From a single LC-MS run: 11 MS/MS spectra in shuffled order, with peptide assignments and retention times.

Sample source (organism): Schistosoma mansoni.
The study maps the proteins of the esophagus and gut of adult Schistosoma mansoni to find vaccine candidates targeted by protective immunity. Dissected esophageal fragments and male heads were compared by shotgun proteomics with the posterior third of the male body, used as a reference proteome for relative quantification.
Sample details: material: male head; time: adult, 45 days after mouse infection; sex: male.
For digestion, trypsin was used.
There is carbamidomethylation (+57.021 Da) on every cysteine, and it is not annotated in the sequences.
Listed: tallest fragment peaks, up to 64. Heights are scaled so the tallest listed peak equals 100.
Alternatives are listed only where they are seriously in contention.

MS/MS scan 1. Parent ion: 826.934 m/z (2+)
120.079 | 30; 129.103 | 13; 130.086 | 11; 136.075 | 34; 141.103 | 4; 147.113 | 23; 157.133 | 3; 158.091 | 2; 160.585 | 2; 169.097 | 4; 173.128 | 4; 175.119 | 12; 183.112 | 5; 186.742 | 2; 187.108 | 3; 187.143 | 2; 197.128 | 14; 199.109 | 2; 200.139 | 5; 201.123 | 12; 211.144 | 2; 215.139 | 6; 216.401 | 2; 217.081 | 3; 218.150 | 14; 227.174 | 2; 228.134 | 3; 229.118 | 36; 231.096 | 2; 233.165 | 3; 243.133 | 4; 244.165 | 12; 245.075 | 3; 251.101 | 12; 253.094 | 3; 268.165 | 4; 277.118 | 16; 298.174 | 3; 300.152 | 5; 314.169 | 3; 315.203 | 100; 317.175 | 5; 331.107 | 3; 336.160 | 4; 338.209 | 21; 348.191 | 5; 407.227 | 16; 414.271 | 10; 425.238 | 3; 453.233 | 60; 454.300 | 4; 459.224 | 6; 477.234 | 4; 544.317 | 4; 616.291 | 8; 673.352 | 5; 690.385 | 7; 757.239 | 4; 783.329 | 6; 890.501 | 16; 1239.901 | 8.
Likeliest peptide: [-17.0265]-QILDYFSLFEVPAK [firm, 99%]
Peak assignments:
m/z 147.11: y1
m/z 218.15: y2
m/z 315.20: y3
m/z 414.27: y4
m/z 690.39: y6
m/z 890.50: y8
m/z 338.21: b3
m/z 453.23: b4
m/z 616.29: b5
m/z 129.10: y1-H2O
m/z 130.09: y1-NH3
m/z 200.14: y2-H2O
m/z 201.12: y2-NH3
m/z 298.17: y3-NH3
m/z 673.35: y6-NH3
m/z 197.13: a2
m/z 425.24: a4
m/z 141.10: internal PA-CO
m/z 169.10: internal PA
m/z 227.17: internal IL
m/z 229.12: internal LD
m/z 268.17: internal VPA
m/z 277.12: internal FE
m/z 348.19: internal FSL
m/z 477.23: internal SLFE
m/z 120.08: imm(F)
m/z 136.08: imm(Y)
Recorded at 215.0 min

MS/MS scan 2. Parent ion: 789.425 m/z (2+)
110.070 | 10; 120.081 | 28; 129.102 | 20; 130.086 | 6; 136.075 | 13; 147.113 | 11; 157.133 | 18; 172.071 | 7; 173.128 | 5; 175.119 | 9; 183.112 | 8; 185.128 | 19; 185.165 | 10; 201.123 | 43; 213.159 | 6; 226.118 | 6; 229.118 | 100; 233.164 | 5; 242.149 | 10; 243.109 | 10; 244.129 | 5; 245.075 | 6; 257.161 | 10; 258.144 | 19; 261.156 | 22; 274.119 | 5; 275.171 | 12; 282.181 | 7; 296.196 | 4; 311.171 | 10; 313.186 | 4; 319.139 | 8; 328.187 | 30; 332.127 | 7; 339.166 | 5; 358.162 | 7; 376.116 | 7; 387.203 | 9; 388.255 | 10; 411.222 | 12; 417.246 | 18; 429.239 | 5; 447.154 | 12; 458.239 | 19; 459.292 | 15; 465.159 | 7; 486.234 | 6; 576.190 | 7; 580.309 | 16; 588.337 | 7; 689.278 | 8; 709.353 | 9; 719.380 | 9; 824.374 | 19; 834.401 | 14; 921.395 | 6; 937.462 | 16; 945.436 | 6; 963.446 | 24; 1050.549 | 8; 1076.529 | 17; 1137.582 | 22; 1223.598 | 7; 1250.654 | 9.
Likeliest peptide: VEVISLIDEYGVNK [firm, 99%]
Peak assignments:
m/z 147.11: y1
m/z 261.16: y2
m/z 417.25: y4
m/z 580.31: y5
m/z 709.35: y6
m/z 824.37: y7
m/z 937.46: y8
m/z 1050.55: y9
m/z 1137.58: y10
m/z 1250.65: y11
m/z 229.12: b2
m/z 328.19: b3
m/z 129.10: y1-H2O
m/z 130.09: y1-NH3
m/z 244.13: y2-NH3
m/z 201.12: a2
m/z 185.17: internal VI-CO
m/z 213.16: internal VI
m/z 245.08: internal DE
m/z 358.16: internal IDE
m/z 465.16: internal DEYG
m/z 136.08: imm(Y)
Looks chimeric with: LAGNFLEDMEAIQK (2+), giving b2 185.13, b3 242.15, y2 275.17, y3 388.26, y4 459.29, y5 588.34, y6 719.38, y7 834.40, y8 963.45, y9 1076.53, y10 1223.60
Recorded at 144.5 min

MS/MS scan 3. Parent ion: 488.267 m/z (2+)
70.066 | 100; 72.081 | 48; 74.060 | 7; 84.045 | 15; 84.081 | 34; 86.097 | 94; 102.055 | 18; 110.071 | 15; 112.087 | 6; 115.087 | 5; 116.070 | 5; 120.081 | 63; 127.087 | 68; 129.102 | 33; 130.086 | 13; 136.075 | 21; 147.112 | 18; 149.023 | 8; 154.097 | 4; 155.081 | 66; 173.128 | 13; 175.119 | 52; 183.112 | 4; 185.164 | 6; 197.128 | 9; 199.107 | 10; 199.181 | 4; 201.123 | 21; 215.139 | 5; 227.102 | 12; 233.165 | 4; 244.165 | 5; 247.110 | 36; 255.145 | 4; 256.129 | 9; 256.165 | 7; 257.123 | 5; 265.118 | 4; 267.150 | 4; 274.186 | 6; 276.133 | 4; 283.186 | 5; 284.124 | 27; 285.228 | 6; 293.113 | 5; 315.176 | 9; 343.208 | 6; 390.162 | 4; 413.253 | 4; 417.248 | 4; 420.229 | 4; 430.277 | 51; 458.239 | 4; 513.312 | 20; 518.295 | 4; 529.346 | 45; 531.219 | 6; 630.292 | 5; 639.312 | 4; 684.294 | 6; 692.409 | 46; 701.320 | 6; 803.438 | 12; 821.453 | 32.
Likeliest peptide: GPEYVGVVR [firm, 99%]
Peak assignments:
m/z 175.12: y1
m/z 274.19: y2
m/z 430.28: y4
m/z 529.35: y5
m/z 692.41: y6
m/z 821.45: y7
m/z 155.08: b2
m/z 284.12: b3
m/z 413.25: y4-NH3
m/z 803.44: y7-H2O
m/z 127.09: a2
m/z 256.13: a3
m/z 199.11: internal PE-CO
m/z 227.10: internal PE
m/z 256.17: internal VGV
m/z 265.12: internal EY-CO
m/z 293.11: internal EY
m/z 70.07: imm(P)
m/z 72.08: imm(V)
m/z 84.05: imm(E-H2O)
m/z 102.06: imm(E)
m/z 112.09: imm(R-NH3)
m/z 136.08: imm(Y)
Recorded at 42.5 min

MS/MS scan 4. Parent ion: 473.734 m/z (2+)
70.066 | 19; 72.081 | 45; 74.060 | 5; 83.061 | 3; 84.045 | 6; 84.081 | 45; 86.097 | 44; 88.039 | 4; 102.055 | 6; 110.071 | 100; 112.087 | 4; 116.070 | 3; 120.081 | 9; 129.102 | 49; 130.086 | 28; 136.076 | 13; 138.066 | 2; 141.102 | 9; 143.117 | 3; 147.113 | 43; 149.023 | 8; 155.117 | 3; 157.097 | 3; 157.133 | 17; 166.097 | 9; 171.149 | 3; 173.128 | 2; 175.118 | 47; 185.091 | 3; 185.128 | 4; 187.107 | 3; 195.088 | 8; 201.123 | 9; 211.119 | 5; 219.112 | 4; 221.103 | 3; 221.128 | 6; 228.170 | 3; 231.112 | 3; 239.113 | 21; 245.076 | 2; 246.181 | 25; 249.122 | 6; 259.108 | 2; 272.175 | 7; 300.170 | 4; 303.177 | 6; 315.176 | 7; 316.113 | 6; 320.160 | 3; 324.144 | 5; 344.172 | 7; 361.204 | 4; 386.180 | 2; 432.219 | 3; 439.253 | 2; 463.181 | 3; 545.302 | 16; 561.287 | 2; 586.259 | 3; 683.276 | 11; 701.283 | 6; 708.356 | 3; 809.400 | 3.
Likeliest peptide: HTFAEDVK [firm, 99%]
Peak assignments:
m/z 147.11: y1
m/z 246.18: y2
m/z 361.20: y3
m/z 561.29: y5
m/z 708.36: y6
m/z 809.40: y7
m/z 239.11: b2
m/z 386.18: b3
m/z 586.26: b5
m/z 701.28: b6
m/z 129.10: y1-H2O
m/z 130.09: y1-NH3
m/z 228.17: y2-H2O
m/z 221.10: b2-H2O
m/z 683.28: b6-H2O
m/z 211.12: a2
m/z 219.11: internal FA
m/z 221.13: internal TF-CO
m/z 231.11: internal TF-H2O
m/z 245.08: internal ED
m/z 249.12: internal TF
m/z 316.11: internal AED
m/z 320.16: internal TFA
m/z 463.18: internal FAED
m/z 72.08: imm(V)
m/z 74.06: imm(T)
m/z 84.05: imm(E-H2O)
m/z 84.08: imm(K-NH3)
m/z 88.04: imm(D)
m/z 102.06: imm(E)
m/z 110.07: imm(H)
m/z 120.08: imm(F)
Recorded at 18.4 min

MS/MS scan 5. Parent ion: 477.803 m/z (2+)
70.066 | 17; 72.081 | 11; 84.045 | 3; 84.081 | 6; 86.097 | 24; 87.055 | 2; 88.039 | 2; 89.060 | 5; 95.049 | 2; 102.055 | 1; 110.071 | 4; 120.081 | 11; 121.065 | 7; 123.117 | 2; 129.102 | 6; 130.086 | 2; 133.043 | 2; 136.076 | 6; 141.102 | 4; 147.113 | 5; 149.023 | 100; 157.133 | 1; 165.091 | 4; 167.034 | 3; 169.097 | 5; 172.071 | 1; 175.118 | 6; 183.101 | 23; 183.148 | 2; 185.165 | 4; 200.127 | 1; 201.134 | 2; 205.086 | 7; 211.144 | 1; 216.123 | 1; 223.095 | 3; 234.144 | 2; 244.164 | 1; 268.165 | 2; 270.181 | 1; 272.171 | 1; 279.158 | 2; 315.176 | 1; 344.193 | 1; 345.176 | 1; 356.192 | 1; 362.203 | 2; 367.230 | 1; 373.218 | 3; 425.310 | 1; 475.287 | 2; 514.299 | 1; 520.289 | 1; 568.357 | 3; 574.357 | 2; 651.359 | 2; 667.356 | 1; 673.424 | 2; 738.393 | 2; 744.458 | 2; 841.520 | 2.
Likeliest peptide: LPAVVIQSK [firm, 99%]
Peak assignments:
m/z 147.11: y1
m/z 234.14: y2
m/z 362.20: y3
m/z 475.29: y4
m/z 574.36: y5
m/z 673.42: y6
m/z 744.46: y7
m/z 841.52: y8
m/z 211.14: b2
m/z 129.10: y1-H2O
m/z 130.09: y1-NH3
m/z 344.19: y3-H2O
m/z 345.18: y3-NH3
m/z 183.15: a2
m/z 268.17: internal PAV
m/z 270.18: internal AVV
m/z 367.23: internal PAVV
m/z 70.07: imm(P)
m/z 72.08: imm(V)
m/z 84.05: imm(Q-NH3)
m/z 84.08: imm(K-NH3)
m/z 86.10: imm(L/I)
Recorded at 54.0 min

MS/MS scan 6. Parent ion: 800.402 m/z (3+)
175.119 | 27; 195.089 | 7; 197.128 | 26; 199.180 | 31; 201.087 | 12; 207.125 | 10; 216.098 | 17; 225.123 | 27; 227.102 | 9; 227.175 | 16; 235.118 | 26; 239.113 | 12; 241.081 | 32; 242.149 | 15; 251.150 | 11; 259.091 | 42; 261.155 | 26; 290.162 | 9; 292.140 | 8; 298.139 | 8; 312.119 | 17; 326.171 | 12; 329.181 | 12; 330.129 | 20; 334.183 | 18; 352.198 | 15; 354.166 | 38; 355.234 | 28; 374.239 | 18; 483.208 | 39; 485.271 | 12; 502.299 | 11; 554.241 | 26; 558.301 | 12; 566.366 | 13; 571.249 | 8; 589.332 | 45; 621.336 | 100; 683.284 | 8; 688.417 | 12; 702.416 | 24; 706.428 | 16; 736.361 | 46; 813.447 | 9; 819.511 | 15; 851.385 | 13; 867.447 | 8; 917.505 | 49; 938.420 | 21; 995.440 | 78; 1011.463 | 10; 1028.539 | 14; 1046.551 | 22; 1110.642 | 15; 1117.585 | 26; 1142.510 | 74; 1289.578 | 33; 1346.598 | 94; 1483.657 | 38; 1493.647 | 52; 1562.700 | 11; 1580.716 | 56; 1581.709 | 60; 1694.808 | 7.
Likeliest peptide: LLQLHTIPHGFFGSDDGFIER [good, 90%]
Peak assignments:
m/z 175.12: y1
m/z 621.34: y5
m/z 736.36: y6
m/z 851.39: y7
m/z 938.42: y8
m/z 995.44: y9
m/z 1142.51: y10
m/z 1289.58: y11
m/z 1346.60: y12
m/z 1483.66: y13
m/z 1580.72: y14
m/z 227.18: b2
m/z 355.23: b3
m/z 706.43: b6
m/z 819.51: b7
m/z 1110.64: b10
m/z 1562.70: y14-H2O
m/z 688.42: b6-H2O
m/z 199.18: a2
m/z 195.09: internal HG
m/z 207.13: internal PH-CO
m/z 235.12: internal PH
m/z 239.11: internal HT
m/z 242.15: internal LQ
m/z 251.15: internal LH
m/z 292.14: internal PHG
m/z 352.20: internal LHT
m/z 1581.71: y14 13C
Recorded at 143.5 min

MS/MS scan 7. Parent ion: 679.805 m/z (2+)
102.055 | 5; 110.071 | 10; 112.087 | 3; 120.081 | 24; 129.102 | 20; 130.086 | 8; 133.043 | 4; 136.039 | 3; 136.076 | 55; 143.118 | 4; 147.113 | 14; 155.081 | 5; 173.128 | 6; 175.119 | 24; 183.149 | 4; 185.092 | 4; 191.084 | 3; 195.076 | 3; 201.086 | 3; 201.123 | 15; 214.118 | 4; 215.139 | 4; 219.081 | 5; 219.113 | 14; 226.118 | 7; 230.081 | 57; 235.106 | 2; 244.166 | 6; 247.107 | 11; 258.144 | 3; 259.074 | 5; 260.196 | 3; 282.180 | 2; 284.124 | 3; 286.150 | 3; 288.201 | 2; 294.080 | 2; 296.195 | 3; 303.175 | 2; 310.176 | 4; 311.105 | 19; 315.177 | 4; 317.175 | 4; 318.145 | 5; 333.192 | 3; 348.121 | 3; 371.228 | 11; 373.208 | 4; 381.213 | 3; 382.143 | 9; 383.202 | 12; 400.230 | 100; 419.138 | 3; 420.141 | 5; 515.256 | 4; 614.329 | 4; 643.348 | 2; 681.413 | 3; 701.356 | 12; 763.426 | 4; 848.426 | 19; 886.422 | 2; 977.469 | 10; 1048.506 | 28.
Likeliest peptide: YM[+15.9949]AEFSVDPQR [firm, 99%]
Peak assignments:
m/z 175.12: y1
m/z 303.18: y2
m/z 400.23: y3
m/z 515.26: y4
m/z 614.33: y5
m/z 701.36: y6
m/z 848.43: y7
m/z 977.47: y8
m/z 1048.51: y9
m/z 311.11: b2
m/z 382.14: b3
m/z 286.15: y2-NH3
m/z 383.20: y3-NH3
m/z 247.11: b2-CH4SO
m/z 318.15: b3-CH4SO
m/z 191.08: internal M[+15.9949]A-CO
m/z 201.09: internal AE
m/z 219.08: internal M[+15.9949]A
m/z 226.12: internal PQ
m/z 235.11: internal FS
m/z 348.12: internal M[+15.9949]AE
m/z 102.06: imm(E)
m/z 112.09: imm(R-NH3)
m/z 120.08: imm(F)
m/z 136.08: imm(Y)
Recorded at 69.2 min

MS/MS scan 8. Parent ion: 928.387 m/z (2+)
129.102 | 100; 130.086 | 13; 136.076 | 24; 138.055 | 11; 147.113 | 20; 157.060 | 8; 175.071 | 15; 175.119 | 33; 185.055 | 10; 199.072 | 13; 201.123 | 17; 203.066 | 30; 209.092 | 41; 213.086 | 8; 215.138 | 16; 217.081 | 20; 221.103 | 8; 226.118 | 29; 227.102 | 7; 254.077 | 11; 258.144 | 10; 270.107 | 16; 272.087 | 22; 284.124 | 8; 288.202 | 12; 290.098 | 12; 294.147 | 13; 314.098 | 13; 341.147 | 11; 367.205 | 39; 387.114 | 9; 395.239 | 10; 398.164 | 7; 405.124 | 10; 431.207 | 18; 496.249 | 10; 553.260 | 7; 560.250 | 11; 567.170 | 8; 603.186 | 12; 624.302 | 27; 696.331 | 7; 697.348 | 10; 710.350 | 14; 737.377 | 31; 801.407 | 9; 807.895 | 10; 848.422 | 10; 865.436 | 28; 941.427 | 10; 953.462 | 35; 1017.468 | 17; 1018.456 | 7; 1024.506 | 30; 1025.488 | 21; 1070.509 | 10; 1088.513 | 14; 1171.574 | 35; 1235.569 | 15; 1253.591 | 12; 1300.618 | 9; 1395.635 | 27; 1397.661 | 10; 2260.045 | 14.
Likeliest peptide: DSSDSEFASEIQEHM[+15.9949]K [firm, 99%]
Peak assignments:
m/z 147.11: y1
m/z 294.15: y2
m/z 431.21: y3
m/z 560.25: y4
m/z 1017.47: y8
m/z 1088.51: y9
m/z 1235.57: y10
m/z 203.07: b2
m/z 290.10: b3
m/z 405.12: b4
m/z 129.10: y1-H2O
m/z 130.09: y1-NH3
m/z 496.25: y4-CH4SO
m/z 953.46: y8-CH4SO
m/z 1024.51: y9-CH4SO
m/z 1171.57: y10-CH4SO
m/z 1300.62: y11-CH4SO
m/z 185.06: b2-H2O
m/z 272.09: b3-H2O
m/z 387.11: b4-H2O
m/z 603.19: b6-H2O
m/z 175.07: a2
Recorded at 71.3 min

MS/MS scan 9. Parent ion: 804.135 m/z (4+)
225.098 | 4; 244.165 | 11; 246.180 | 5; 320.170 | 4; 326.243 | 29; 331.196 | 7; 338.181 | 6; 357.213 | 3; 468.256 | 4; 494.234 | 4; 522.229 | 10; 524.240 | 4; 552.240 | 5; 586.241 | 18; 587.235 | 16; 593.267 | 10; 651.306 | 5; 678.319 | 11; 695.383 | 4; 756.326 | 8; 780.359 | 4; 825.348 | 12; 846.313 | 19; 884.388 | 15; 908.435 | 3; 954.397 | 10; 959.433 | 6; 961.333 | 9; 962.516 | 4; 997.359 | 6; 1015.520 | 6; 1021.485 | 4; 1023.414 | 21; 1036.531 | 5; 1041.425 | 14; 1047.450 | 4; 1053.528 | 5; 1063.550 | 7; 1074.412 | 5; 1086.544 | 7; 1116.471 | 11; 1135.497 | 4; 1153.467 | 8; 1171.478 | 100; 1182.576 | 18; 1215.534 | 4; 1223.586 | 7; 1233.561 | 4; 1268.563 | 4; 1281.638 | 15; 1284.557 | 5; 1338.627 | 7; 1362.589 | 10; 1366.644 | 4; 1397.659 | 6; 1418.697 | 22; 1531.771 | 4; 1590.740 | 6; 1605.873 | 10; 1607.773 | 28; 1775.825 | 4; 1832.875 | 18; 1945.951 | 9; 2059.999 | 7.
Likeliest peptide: ISHPENM[+15.9949]ESINLGDEIHVEQTENISHPK [firm, 99%]
Peak assignments:
m/z 244.17: y2
m/z 468.26: y4
m/z 695.38: y6
m/z 1053.53: y9
m/z 1182.58: y10
m/z 1281.64: y11
m/z 1418.70: y12
m/z 1531.77: y13
m/z 1832.88: y16
m/z 1945.95: y17
m/z 2060.00: y18
m/z 338.18: b3
m/z 678.32: b6
m/z 825.35: b7
m/z 954.40: b8
m/z 1041.43: b9
m/z 1268.56: b11
m/z 908.44: y8-NH3
m/z 1021.49: y18-H2O 2+
m/z 320.17: b3-H2O
m/z 1023.41: b9-H2O
m/z 494.23: internal HVEQ
Recorded at 86.9 min

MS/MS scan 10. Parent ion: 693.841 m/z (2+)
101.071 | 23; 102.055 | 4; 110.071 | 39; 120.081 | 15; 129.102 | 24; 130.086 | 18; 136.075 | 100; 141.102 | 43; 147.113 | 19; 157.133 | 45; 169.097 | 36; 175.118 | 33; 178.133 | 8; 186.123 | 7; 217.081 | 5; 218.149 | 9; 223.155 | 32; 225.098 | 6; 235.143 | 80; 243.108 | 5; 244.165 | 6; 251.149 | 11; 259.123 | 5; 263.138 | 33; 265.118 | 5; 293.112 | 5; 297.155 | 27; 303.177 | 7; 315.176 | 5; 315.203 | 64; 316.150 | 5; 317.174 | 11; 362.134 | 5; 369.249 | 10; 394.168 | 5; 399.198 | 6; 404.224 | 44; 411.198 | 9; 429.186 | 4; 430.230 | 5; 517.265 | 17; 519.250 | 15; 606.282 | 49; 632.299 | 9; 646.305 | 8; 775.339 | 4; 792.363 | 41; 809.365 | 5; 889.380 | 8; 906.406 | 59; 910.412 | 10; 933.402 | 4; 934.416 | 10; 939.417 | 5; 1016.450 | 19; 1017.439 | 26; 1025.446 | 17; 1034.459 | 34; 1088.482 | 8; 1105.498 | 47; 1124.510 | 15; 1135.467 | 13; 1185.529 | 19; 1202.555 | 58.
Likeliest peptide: AIPAQNWSDTQR [firm, 99%]
Peak assignments:
m/z 175.12: y1
m/z 303.18: y2
m/z 404.22: y3
m/z 519.25: y4
m/z 606.28: y5
m/z 792.36: y6
m/z 906.41: y7
m/z 1034.46: y8
m/z 1105.50: y9
m/z 1202.56: y10
m/z 775.34: y6-NH3
m/z 889.38: y7-NH3
m/z 1016.45: y8-H2O
m/z 1017.44: y8-NH3
m/z 1088.48: y9-NH3
m/z 1185.53: y10-NH3
m/z 157.13: a2
m/z 297.16: internal PAQ
m/z 411.20: internal PAQN
m/z 429.19: internal QNW
m/z 101.07: imm(Q)
Recorded at 52.8 min

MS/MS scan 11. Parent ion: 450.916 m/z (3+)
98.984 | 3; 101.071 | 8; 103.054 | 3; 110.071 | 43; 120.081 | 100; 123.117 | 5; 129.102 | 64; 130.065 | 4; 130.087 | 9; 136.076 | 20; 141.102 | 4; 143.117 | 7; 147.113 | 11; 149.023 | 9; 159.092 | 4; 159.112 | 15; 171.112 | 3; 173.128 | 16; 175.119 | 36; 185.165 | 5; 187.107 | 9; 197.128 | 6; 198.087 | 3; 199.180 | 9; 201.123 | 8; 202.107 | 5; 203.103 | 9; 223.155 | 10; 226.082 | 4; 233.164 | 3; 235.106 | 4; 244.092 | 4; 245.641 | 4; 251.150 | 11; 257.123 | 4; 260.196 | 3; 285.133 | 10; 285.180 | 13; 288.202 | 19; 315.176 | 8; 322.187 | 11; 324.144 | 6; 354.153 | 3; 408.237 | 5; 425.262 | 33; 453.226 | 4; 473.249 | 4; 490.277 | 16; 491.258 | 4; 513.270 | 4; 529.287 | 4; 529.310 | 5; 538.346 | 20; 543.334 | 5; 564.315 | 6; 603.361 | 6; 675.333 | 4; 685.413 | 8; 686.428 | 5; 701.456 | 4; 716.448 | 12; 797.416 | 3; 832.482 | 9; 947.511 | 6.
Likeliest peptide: FKQDFFLHLR [firm, 99%]
Peak assignments:
m/z 175.12: y1
m/z 288.20: y2
m/z 425.26: y3
m/z 538.35: y4
m/z 685.41: y5
m/z 832.48: y6
m/z 947.51: y7
m/z 408.24: y3-NH3
m/z 529.29: y8-H2O 2+
m/z 223.16: internal LH-CO
m/z 244.09: internal QD
m/z 251.15: internal LH
m/z 101.07: imm(Q)
m/z 110.07: imm(H)
m/z 120.08: imm(F)
Recorded at 94.3 min